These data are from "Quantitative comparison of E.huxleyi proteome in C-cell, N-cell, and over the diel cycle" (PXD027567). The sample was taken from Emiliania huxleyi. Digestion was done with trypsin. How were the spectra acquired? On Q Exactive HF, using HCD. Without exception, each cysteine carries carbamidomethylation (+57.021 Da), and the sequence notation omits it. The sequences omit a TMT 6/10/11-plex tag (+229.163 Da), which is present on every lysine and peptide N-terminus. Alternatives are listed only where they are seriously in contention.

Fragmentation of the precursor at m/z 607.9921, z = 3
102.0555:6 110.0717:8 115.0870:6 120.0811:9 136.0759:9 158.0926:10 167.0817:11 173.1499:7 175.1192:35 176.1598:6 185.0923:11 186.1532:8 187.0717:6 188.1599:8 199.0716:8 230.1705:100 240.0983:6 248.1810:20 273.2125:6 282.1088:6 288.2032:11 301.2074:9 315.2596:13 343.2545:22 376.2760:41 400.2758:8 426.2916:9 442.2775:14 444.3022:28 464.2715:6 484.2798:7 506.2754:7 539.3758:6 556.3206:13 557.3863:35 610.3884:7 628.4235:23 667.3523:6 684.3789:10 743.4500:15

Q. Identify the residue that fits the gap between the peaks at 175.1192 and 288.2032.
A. Spacing 113.0840 -> leucine or isoleucine (L/I), residue mass 113.0841.

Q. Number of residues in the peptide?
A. 14 residues long.

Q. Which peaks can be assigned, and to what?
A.
* 230.17 = tag ion
* 175.12 = y1
* 557.39 = b3
* 444.30 = b2
* 628.42 = b4
* 343.25 = b1
* 743.45 = b5
* 442.28 = y4-CH4SO
* 556.32 = y5-CH4SO
* 315.26 = a1
* 288.20 = y2
* 684.38 = y6-CH4SO
* 158.09 = y1-NH3
* 426.29 = b2-H2O
* 506.28 = y4
* 539.38 = b3-H2O
* 102.06 = imm E

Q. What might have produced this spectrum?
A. ITLADTTEQNAM[Oxidation]LR, 99%

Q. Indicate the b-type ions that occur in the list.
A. b1, b2, b3, b4 and b5.

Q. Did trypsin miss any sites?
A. Zero.

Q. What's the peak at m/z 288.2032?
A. Assignment for m/z 288.2032: y2, i.e. the last 2 residues (LR), charge 1+.

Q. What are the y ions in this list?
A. y1, y2 and y4.